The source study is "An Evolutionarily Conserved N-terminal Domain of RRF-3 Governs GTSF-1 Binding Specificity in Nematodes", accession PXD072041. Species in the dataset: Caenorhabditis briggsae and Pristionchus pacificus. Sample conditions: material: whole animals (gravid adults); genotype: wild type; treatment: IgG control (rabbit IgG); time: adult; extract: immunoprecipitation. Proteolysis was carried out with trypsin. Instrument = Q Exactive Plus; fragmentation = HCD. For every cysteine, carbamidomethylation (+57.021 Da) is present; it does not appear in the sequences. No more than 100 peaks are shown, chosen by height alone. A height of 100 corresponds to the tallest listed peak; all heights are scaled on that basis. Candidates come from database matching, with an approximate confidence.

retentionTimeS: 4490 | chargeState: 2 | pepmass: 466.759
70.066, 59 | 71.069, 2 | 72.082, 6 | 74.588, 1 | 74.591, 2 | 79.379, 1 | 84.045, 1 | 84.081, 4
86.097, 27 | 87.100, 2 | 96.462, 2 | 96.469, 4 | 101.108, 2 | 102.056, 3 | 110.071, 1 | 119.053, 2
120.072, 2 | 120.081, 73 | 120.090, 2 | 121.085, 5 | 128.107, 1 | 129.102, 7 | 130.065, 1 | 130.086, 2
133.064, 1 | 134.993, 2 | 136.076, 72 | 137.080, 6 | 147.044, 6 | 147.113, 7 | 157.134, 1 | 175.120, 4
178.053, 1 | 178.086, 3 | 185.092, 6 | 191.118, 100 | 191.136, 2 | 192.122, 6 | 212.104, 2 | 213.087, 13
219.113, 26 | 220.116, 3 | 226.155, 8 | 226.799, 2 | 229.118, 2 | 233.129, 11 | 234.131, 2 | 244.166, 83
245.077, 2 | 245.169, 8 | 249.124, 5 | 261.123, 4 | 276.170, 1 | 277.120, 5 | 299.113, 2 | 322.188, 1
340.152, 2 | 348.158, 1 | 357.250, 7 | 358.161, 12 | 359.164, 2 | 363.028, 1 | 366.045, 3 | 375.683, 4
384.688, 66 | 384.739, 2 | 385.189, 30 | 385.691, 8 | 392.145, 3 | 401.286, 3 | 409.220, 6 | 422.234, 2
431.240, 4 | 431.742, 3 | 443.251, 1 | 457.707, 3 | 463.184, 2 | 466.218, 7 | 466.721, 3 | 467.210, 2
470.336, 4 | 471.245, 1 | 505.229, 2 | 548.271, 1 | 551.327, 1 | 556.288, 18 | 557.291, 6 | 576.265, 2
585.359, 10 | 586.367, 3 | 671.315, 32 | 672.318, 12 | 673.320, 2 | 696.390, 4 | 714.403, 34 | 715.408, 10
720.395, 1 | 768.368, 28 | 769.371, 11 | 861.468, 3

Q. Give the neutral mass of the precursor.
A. Applying (m/z − 1.00728) × 2 yields 931.503 Da.

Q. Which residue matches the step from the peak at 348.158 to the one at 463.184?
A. A difference of 115.026 is observed; it matches aspartate (D), residue mass 115.027.

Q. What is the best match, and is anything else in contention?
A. AFEDIIPK (99%)

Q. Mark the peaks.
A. 191.118 is a2; 244.166 is y2; 120.081 is immonium F; 70.066 is immonium P; 714.403 is y6; 86.097 is immonium L/I; 219.113 is b2; 358.161 is int. EDI; 715.408 is y6 13C; 585.359 is y5; 226.155 is y2-H2O; 245.169 is y2 13C; 147.113 is y1; 357.250 is y3; 129.102 is y1-H2O; 192.122 is a2 13C; 277.120 is int. FE; 249.124 is int. FE-CO; 121.085 is immonium F 13C; 84.081 is immonium K-NH3; 431.240 is y7++; 470.336 is y4; 696.390 is y6-H2O; 220.116 is b2 13C; 861.468 is y7; 586.367 is y5 13C; 392.145 is int. FED; 102.056 is immonium E; 431.742 is y7++ 13C; 359.164 is int. EDI 13C; 130.086 is y1-NH3; 245.077 is int. ED; 229.118 is int. DI; 87.100 is immonium L/I 13C; 463.184 is b4; 340.152 is int. EDI-H2O; 505.229 is int. FEDI; 71.069 is immonium P 13C; 101.108 is immonium K; 422.234 is y7-H2O++; 576.265 is b5; 548.271 is a5; 84.045 is immonium E-H2O; 471.245 is int. EDII; 348.158 is b3
Looks chimeric with: YPDFSFR (2+, m/z 466.22): 175.120 is y1; 261.123 is b2; 322.188 is y2; 409.220 is y3; 556.288 is y4; 671.315 is y5; 768.368 is y6